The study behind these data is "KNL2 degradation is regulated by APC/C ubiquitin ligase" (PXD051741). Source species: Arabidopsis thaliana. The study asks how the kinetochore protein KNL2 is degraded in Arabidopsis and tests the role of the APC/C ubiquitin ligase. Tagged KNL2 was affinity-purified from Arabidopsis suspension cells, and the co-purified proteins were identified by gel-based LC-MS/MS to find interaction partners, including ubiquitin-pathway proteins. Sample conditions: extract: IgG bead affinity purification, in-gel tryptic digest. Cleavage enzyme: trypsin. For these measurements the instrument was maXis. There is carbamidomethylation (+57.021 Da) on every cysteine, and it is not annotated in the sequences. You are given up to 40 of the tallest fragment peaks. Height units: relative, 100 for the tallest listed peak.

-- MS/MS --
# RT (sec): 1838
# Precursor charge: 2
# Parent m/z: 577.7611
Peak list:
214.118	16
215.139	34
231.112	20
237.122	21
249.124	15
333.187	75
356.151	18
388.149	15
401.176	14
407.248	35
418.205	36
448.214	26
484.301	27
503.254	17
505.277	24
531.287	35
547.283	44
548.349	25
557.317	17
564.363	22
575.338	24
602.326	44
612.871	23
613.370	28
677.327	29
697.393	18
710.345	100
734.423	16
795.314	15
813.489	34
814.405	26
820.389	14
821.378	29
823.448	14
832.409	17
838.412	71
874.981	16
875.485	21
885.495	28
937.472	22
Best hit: EFEM[+15.9949]ALQDR, probability 90%
Modifications: oxidation on M4 | Monoisotopic mass: 1153.5074 Da | Mass error: +0.2 ppm | Matched intensity: 16% | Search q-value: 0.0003 | Observed mass: 1153.508 Da
Explained peaks: 418.205 y3, 531.287 y4, 602.326 y5, 401.176 y3-NH3, 814.405 y7-CH4SO, 388.149 b3-H2O, 249.124 a2